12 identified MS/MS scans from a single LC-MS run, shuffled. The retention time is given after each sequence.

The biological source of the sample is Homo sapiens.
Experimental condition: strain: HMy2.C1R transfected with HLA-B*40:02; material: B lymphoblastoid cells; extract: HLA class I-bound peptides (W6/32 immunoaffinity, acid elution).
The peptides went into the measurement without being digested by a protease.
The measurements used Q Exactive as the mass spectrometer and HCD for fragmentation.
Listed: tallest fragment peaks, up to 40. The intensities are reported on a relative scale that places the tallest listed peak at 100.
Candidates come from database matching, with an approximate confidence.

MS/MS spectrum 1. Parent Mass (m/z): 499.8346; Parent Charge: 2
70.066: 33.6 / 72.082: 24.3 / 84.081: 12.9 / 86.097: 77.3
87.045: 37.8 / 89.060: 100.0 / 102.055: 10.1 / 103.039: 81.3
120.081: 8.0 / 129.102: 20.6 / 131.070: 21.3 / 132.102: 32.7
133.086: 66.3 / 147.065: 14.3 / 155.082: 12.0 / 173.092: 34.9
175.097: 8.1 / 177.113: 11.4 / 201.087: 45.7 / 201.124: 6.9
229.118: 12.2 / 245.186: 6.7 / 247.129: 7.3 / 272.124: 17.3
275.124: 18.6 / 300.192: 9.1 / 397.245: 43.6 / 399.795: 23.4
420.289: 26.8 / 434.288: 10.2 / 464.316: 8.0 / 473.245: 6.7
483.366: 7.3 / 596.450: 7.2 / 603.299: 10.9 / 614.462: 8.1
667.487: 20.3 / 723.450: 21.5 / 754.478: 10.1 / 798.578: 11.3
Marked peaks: y_1 +L at 132.102 | y_2 +I at 245.186 | y_5 +KKL at 614.462 | y_7 +AL at 798.578 | y_7^2 at 399.795 | y_8^2 +E at 464.316 | b_2 +AE at 201.087 | b_3 +A at 272.124 | b_7 at 754.478 | b_8^2 +I at 434.288 | a_2 at 173.092 | int LKKL at 483.366 | imm. K-NH3 at 84.081 | imm. L/I at 86.097 | imm. E at 102.055
Possible identities:
- AEALKKLIL | high, 99%
RT: 62.5 min

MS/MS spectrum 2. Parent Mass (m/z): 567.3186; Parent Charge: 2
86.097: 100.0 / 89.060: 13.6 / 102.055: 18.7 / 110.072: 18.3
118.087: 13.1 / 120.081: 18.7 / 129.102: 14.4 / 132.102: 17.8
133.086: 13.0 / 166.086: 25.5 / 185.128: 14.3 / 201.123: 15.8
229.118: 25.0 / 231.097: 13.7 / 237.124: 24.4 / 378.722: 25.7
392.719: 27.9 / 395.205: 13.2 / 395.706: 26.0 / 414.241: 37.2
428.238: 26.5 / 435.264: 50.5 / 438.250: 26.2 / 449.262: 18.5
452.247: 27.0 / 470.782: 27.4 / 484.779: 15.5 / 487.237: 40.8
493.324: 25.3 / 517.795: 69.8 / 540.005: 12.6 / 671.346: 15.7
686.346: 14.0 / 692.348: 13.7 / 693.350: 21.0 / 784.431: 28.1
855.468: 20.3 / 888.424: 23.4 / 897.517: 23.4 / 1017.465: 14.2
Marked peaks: y_1 +F at 166.086 | y_2 +A at 237.124 | b_5 at 671.346 | b_6 +I at 784.431 | b_6^2 at 392.719 | b_7 +L at 897.517 | b_7^2 at 449.262 | b_8^2 +A at 484.779 | imm. L/I at 86.097 | imm. E at 102.055 | imm. F at 120.081
Possible identities:
- REKQEILAF | high, 99%
RT: 58.0 min

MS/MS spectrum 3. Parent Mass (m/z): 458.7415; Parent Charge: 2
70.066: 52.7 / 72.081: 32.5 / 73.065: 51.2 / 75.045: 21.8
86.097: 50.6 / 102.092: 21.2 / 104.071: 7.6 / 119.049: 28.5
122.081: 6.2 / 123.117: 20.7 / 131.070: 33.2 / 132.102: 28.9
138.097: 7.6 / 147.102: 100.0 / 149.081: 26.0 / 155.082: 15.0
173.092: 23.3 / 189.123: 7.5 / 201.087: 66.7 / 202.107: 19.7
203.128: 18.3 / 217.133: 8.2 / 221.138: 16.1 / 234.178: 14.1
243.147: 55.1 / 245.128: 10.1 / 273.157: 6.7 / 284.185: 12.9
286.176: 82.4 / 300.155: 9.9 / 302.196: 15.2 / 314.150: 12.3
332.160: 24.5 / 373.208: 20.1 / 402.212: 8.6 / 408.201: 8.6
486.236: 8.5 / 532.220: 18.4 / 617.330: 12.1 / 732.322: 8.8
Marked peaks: y_1 +L at 132.102 | y_2 +G at 189.123 | y_3 +P at 286.176 | y_4 +S at 373.208 | y_6 +PF at 617.330 | b_2 +AE at 201.087 | b_3 +V at 300.155 | a_2 at 173.092 | int PFS-H2O at 314.150 | int PFS at 332.160 | int PFSPG at 486.236 | imm. P at 70.066 | imm. V at 72.081 | imm. L/I at 86.097
Possible identities:
- AEVPFSPGL | high, 99%
RT: 81.8 min

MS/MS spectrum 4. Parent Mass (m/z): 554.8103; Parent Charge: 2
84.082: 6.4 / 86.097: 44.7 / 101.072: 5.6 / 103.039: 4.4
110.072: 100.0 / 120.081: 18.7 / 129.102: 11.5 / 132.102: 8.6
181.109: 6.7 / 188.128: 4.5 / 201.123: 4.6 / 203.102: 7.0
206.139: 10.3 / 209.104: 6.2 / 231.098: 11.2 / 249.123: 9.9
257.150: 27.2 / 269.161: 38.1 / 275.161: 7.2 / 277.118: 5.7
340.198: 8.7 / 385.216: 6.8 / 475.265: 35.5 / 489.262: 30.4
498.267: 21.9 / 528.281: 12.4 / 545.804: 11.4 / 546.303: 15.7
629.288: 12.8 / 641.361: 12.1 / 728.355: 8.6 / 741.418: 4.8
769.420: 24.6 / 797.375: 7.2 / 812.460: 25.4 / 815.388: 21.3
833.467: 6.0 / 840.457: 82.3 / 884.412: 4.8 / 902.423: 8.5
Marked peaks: y_1 +L at 132.102 | y_2 +H at 269.161 | y_3 +A at 340.198 | b_4 at 528.281 | b_5 +I at 641.361 | b_6 +Q at 769.420 | b_6^2 at 385.216 | b_7 +A at 840.457 | b_8^2 +H at 489.262 | a_7 at 812.460 | p-H2O^2 at 545.804 | int AH-CO at 181.109 | int AH at 209.104 | imm. L/I at 86.097 | imm. Q at 101.072 | imm. H at 110.072
Possible identities:
- REIEIQAHL | high, 99%
RT: 54.6 min

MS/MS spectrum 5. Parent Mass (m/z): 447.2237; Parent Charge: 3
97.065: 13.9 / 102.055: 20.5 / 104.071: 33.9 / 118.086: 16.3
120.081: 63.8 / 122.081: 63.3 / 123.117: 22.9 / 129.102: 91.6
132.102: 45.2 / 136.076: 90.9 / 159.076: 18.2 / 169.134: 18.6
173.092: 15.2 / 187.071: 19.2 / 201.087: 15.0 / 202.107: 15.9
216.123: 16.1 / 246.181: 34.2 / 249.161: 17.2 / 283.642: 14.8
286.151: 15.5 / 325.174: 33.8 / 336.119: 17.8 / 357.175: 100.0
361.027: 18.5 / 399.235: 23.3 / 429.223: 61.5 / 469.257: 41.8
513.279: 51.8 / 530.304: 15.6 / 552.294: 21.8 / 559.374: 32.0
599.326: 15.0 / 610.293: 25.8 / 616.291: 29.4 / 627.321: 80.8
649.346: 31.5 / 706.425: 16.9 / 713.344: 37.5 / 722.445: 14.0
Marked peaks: y_3 +FRF at 469.257 | y_4 +M[+15.9949] at 616.291 | y_5 +P at 713.344 | y_5^2 at 357.175 | b_2 +RE at 286.151 | b_3 +I at 399.235 | b_4 +N at 513.279 | b_5 +N at 627.321 | y_4-CH4SO at 552.294 | y_5-CH4SO at 649.346 | y_5-CH4SO^2 at 325.174 | b_5-NH3 at 610.293 | a_5 at 599.326 | imm. E at 102.055 | imm. F at 120.081
Possible identities:
- REINNPM[+15.9949]FRF | high, 99%
RT: 62.2 min

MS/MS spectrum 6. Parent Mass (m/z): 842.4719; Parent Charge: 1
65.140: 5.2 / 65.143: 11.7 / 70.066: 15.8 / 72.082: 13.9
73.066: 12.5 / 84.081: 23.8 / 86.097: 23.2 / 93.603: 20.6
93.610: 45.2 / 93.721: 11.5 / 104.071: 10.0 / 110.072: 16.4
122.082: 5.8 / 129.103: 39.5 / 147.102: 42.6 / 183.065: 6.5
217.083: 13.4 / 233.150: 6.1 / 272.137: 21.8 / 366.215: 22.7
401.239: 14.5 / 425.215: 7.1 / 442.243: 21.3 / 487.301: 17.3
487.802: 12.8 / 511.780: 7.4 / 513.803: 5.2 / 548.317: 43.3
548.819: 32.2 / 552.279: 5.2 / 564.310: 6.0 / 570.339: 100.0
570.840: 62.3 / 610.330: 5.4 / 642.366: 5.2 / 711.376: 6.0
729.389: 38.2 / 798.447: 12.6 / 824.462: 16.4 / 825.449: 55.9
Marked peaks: y_2 +TL at 233.150 | y_4 +PA at 401.239 | b_2 +RD at 272.137 | b_4 +AV at 442.243 | b_6 +PA at 610.330 | b_7 +T at 711.376 | b_4-NH3 at 425.215 | p-H2O at 824.462 | p-NH3 at 825.449 | imm. P at 70.066 | imm. V at 72.082 | imm. L/I at 86.097
Possible identities:
- RDAVPATL | high, 98%
RT: 44.8 min

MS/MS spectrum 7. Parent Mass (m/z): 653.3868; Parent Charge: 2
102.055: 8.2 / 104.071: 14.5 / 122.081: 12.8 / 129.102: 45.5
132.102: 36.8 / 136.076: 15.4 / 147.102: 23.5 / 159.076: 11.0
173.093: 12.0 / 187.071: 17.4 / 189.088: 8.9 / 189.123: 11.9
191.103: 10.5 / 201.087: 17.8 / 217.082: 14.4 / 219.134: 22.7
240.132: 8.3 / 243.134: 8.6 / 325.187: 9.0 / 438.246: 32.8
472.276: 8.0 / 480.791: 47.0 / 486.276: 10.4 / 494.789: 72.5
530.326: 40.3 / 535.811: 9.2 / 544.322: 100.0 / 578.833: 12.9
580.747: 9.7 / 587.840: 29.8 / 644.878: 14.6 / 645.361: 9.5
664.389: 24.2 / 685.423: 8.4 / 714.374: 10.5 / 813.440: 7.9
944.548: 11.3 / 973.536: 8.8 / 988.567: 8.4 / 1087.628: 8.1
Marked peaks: y_1 +L at 132.102 | y_2 +S at 219.134 | b_5 at 664.389 | b_7^2 +PN at 438.246 | b_8 +I at 988.567 | b_8^2 at 494.789 | b_9 +V at 1087.628 | b_9^2 at 544.322 | b_10^2 +S at 587.840 | b_2-H2O at 240.132 | b_8-NH3^2 at 486.276 | b_9-NH3^2 at 535.811 | b_10-H2O^2 at 578.833 | p-NH3^2 at 644.878 | int EL at 243.134 | int PNI at 325.187 | imm. E at 102.055
Possible identities:
- KELRHPNIVSL | high, 99%
RT: 48.4 min

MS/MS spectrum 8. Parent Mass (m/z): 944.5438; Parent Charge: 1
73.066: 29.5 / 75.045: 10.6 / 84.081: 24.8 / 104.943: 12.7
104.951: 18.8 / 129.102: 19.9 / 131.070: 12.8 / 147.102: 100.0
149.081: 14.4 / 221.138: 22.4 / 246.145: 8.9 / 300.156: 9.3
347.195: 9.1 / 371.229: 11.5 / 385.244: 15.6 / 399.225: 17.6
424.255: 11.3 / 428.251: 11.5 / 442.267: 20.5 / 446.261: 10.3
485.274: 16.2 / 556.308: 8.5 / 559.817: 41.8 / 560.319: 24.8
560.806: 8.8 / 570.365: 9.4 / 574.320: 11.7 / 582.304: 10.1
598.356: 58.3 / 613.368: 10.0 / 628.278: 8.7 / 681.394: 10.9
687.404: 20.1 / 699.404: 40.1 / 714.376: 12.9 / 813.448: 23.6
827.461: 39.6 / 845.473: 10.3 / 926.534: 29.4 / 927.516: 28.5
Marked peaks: y_2 +QV at 246.145 | y_3 +T at 347.195 | y_6 +GGL at 574.320 | y_7 +I at 687.404 | b_3 +KEI at 371.229 | b_4 +G at 428.251 | b_5 +G at 485.274 | b_6 +L at 598.356 | b_7 +T at 699.404 | b_8 +Q at 827.461 | y_4-H2O at 442.267 | y_6-H2O at 556.308 | b_7-H2O at 681.394 | a_6 at 570.365 | p-H2O at 926.534 | p-NH3 at 927.516 | int EIG at 300.156 | imm. K-NH3 at 84.081
Possible identities:
- KEIGGLTQV | fairly high, 85%
- KELNLTNI | very low, 15%
RT: 48.9 min

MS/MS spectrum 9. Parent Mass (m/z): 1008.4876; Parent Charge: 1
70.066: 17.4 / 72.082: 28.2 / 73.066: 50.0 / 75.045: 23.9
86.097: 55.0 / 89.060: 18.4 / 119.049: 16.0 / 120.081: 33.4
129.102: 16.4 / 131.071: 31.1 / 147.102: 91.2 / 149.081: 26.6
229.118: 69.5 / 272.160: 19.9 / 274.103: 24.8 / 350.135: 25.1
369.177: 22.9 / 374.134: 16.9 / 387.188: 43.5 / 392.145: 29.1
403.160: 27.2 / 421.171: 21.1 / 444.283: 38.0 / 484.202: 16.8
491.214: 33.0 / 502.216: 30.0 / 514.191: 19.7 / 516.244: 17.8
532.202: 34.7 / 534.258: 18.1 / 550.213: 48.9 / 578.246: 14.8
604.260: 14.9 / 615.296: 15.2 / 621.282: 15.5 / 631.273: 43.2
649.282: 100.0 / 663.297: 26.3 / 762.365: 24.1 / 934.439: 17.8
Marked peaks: b_2 +VE at 229.118 | b_4 +FD at 491.214 | b_5 +S at 578.246 | b_6 +A at 649.282 | b_7 +I at 762.365 | y_6-H2O at 615.296 | b_6-H2O at 631.273 | int SAI at 272.160 | int DSA at 274.103 | int FDS at 350.135 | int EFD-H2O at 374.134 | int DSAI at 387.188 | int EFD at 392.145 | int FDSA at 421.171 | imm. V at 72.082 | imm. L/I at 86.097 | imm. F at 120.081
Possible identities:
- VEFDSAIDL | fairly high, 95%
RT: 89.7 min

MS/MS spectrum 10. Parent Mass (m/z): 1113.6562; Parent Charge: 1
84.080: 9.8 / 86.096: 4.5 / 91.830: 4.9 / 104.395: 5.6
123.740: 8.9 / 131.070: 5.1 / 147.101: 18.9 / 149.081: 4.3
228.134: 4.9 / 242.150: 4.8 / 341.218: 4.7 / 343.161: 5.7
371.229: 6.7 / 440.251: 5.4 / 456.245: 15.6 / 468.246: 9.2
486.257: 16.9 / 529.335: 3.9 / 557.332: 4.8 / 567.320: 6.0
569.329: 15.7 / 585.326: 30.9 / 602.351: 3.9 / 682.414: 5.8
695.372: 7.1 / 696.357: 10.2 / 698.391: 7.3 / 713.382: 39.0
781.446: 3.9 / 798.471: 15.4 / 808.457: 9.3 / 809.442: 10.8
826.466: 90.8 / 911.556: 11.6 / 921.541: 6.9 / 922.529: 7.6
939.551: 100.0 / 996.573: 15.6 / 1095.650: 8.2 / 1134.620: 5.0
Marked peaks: y_5 at 529.335 | b_3 +KEL at 371.229 | b_4 +D at 486.257 | b_5 +V at 585.326 | b_6 +Q at 713.382 | b_7 +I at 826.466 | b_8 +I at 939.551 | b_9 +G at 996.573 | b_5-H2O at 567.320 | b_6-H2O at 695.372 | b_6-NH3 at 696.357 | b_7-H2O at 808.457 | b_7-NH3 at 809.442 | b_8-H2O at 921.541 | b_8-NH3 at 922.529 | a_5 at 557.332 | a_7 at 798.471 | a_8 at 911.556 | p-H2O at 1095.650 | int VQ at 228.134 | int QI at 242.150 | int VQI at 341.218 | int DVQ at 343.161 | int LDVQ at 456.245 | imm. K-NH3 at 84.080 | imm. L/I at 86.096
Possible identities:
- KELDVQIIGV | high, 99%
RT: 78.8 min

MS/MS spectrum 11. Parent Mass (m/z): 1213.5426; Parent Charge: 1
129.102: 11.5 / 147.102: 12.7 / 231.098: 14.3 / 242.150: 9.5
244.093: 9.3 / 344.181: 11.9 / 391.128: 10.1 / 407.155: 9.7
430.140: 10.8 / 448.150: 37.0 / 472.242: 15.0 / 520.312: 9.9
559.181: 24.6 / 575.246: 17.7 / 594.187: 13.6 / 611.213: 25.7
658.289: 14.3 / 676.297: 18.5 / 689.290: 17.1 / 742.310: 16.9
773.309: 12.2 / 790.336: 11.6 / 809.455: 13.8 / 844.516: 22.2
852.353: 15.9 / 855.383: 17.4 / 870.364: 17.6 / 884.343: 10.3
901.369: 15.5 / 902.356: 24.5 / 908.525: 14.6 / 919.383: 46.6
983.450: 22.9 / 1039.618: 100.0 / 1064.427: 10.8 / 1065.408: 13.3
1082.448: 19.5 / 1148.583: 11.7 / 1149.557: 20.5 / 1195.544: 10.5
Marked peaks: y_6 at 742.310 | y_7 +Q at 870.364 | y_8 +L at 983.450 | b_2 +TE at 231.098 | b_3 +L at 344.181 | b_4 +Q at 472.242 | b_6 +GM[+15.9949] at 676.297 | b_7 +N at 790.336 | b_8 +E at 919.383 | b_9 +Y at 1082.448 | y_7-H2O at 852.353 | b_6-H2O at 658.289 | b_7-NH3 at 773.309 | b_8-CH4SO at 855.383 | b_8-H2O at 901.369 | b_8-NH3 at 902.356 | b_9-H2O at 1064.427 | b_9-NH3 at 1065.408 | int LQ at 242.150 | int NE at 244.093 | int M[+15.9949]NE at 391.128 | int NEY at 407.155 | int GM[+15.9949]NE at 448.150
Possible identities:
- TELQGM[+15.9949]NEYL | high, 99%
RT: 64.6 min

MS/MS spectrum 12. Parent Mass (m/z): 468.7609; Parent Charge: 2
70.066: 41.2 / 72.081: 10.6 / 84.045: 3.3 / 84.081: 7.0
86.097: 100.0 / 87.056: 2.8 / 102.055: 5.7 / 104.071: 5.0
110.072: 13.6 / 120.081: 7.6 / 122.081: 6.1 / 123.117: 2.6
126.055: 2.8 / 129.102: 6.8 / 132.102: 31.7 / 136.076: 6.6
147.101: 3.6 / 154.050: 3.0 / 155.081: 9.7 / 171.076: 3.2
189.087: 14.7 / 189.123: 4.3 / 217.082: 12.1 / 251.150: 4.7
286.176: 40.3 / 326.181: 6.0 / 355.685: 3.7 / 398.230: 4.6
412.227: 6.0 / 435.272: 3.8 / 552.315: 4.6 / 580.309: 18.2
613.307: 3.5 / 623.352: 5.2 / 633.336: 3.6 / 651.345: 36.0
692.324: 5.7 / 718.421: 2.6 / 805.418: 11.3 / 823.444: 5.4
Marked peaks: y_1 +L at 132.102 | y_2 +G at 189.123 | y_3 +P at 286.176 | b_2 +SE at 217.082 | b_5 +LHL at 580.309 | b_6 +A at 651.345 | b_8 +PG at 805.418 | b_6-H2O at 633.336 | a_2 at 189.087 | a_5 at 552.315 | a_6 at 623.352 | int PG at 155.081 | int LH at 251.150 | int LHLA at 435.272 | imm. P at 70.066 | imm. E-H2O at 84.045 | imm. L/I at 86.097 | imm. E at 102.055 | imm. H at 110.072
Possible identities:
- SELHLAPGL | fairly high, 95%
RT: 70.4 min